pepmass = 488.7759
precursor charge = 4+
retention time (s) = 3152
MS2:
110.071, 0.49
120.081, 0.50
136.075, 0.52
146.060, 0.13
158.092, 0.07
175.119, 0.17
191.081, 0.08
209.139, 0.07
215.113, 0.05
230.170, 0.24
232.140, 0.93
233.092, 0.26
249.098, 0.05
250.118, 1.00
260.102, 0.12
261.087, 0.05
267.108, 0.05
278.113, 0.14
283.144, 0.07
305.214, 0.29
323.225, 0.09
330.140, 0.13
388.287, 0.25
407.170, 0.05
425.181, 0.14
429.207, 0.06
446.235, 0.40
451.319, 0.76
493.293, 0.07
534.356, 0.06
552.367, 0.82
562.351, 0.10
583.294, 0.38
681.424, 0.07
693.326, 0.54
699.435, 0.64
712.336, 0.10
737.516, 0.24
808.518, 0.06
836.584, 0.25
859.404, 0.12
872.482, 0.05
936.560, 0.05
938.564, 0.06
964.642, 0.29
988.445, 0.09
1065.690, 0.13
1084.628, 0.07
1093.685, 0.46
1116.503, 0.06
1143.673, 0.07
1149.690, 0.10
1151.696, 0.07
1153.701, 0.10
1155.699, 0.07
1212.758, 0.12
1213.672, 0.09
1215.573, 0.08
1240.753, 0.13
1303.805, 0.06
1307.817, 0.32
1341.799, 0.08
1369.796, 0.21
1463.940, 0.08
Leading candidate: (tmtpro)-K(tmtpro)VQEFEHVN(deam)GR (prob. 0.99)
Mods: a TMTpro tag on the N-terminus, a TMTpro tag on K1 and deamidation on N9
Precursor error: -1.4 ppm
Explained intensity: 43%
Bond coverage: 9 of 10
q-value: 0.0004
Residues the ladder does not order: V8-N9
Interpreted peaks: 110.071 is Imm-H | 120.081 is Imm-F | 158.092 is y(1)-NH3 | 175.119 is y(1) | 215.113 is y(2)-NH3 | 232.140 is y(2) | 305.214 is intact tag | 330.140 is y(3)-NH3 | 429.207 is y(4)-NH3 | 446.235 is y(4) | 583.294 is y(5) | 712.336 is y(6) | 737.516 is b(1) | 836.584 is b(2) | 859.404 is y(7) | 964.642 is b(3) | 988.445 is y(8) | 1065.690 is a(4) | 1093.685 is b(4) | 1116.503 is y(9) | 1212.758 is a(5) | 1215.573 is y(10) | 1240.753 is b(5) | 1341.799 is a(6) | 1369.796 is b(6)

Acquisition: This sample is of Mus musculus origin. The sample: material: chondrocytes; extract: total protein (unenriched); fraction: 03. The protease here was trypsin. Spectrometer: Orbitrap Fusion Lumos.